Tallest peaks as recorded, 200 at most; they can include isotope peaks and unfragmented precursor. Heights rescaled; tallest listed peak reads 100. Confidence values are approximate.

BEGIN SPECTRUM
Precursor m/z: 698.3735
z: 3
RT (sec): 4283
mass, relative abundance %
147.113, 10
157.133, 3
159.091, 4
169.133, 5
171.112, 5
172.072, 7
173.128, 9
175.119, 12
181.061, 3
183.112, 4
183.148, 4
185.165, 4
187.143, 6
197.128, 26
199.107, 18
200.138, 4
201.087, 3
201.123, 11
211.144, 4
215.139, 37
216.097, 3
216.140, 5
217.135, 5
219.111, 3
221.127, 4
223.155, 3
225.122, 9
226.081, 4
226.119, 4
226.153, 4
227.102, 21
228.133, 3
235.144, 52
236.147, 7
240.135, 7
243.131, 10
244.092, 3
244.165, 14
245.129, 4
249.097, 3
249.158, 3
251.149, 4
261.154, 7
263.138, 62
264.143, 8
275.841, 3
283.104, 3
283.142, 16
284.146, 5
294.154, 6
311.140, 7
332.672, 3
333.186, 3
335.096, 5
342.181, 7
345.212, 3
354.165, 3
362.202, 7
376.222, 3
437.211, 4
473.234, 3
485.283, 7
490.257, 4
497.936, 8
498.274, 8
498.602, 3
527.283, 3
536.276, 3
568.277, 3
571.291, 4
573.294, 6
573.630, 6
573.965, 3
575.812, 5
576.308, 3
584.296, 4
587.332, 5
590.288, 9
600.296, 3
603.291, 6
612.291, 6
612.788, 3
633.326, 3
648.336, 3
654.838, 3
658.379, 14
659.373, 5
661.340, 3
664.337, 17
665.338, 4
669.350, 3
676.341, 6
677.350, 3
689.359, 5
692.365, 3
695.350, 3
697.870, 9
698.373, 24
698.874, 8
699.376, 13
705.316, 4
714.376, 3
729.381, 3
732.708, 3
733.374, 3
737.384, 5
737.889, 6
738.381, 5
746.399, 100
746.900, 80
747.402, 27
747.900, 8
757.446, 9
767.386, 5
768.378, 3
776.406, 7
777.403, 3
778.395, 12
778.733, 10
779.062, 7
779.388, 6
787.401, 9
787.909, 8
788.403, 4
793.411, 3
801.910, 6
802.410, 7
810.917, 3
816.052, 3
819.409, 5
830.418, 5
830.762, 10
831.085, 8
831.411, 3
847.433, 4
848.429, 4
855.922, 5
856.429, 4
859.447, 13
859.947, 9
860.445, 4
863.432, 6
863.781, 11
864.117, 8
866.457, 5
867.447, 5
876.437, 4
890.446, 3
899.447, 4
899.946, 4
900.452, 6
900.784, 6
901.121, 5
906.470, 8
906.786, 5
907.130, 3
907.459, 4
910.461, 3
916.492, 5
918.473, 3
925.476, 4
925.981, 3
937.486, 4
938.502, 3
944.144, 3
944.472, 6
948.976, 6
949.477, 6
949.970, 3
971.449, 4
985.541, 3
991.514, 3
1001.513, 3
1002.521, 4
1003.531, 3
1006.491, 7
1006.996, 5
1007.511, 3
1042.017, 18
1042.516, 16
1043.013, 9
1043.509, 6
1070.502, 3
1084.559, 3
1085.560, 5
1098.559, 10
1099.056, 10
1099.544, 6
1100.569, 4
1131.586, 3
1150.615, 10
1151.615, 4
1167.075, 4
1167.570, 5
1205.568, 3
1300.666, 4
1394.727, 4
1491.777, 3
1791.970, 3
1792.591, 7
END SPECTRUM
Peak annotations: 147.113 is y1 +K | 261.154 is y2 +N | 362.202 is y3 +T | 490.257 is y4 +Q | 527.283 is y9^2+ | 1150.615 is y10 +P | 575.812 is y10^2+ | 1394.727 is y12 +PF | 1491.777 is y13 +P | 746.399 is y13^2+ | 810.917 is y14^2+ +E | 859.447 is y15^2+ +P | 263.138 is b2 +VY | 376.222 is b3 +L | 866.457 is b15^2+ | 473.234 is y4-NH3 | 689.359 is y12-NH3^2+ | 737.889 is y13-NH3^2+ | 801.910 is y14-H2O^2+ | 802.410 is y14-NH3^2+ | 245.129 is b2-H2O | 925.476 is b8-H2O | 235.144 is a2 | 692.365 is p-H2O^3+ | 698.373 is p^3+ | 342.181 is int PPF | 568.277 is int PEPPF | 236.147 is a2 M+1 | 264.143 is b2 M+1 | 576.308 is y10^2+ M+1 | 746.900 is y13^2+ M+1 | 747.402 is y13^2+ M+2 | 747.900 is y13^2+ M+3 | 859.947 is y15^2+ M+1 | 860.445 is y15^2+ M+2 | 1151.615 is y10 M+1
Assignment: VYLPEPPFPHAELIQTNK, probability 99%
Error: -0.3 ppm
Explained intensity: 35%
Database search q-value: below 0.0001
Protein match: Integrator complex subunit 9 (INTS9, Q9NV88)
Taxon: Homo sapiens
Measured neutral mass: 2092.099 Da

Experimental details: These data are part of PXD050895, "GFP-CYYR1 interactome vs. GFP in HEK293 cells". Sample source (organism): Homo sapiens. The sample: strain: HEK293; material: cell lysate; extract: GFP-Trap affinity pull-down. Protease for the digest: trypsin. Spectra were acquired by HCD fragmentation; the instrument was Q Exactive HF-X.